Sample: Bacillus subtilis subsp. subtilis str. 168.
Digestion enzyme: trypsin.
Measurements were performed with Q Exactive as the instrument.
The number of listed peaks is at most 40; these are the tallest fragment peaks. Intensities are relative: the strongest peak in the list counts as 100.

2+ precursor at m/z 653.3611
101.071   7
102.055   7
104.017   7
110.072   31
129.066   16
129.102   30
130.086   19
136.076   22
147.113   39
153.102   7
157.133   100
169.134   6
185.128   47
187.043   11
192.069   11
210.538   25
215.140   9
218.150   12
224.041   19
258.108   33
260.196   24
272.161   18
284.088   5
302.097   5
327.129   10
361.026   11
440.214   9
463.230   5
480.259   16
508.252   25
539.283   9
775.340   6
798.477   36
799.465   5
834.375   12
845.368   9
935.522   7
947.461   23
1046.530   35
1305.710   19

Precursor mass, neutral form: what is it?
The expression (m/z − 1.00728) × 2 evaluates to 1304.708 Da.

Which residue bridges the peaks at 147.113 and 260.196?
A difference of 113.083 is observed; it matches leucine or isoleucine (L/I), residue mass 113.084.

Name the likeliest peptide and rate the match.
GAEIHPNDIVIK (prob. 99%)

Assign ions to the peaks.
147.113 -> y1 | 798.477 -> y7 | 1046.530 -> b10 | 258.108 -> b3 | 110.072 -> H immonium | 129.102 -> y1-H2O | 508.252 -> b5 | 260.196 -> y2 | 947.461 -> b9 | 130.086 -> y1-NH3 | 1305.710 -> prec | 480.259 -> a5 | 129.066 -> b2 | 834.375 -> b8 | 327.129 -> int. PND | 539.283 -> int. PNDIV | 440.214 -> int. PNDI | 935.522 -> y8 | 101.071 -> a2 | 102.055 -> E immonium

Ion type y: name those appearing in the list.
y1, y2, y7 and y8.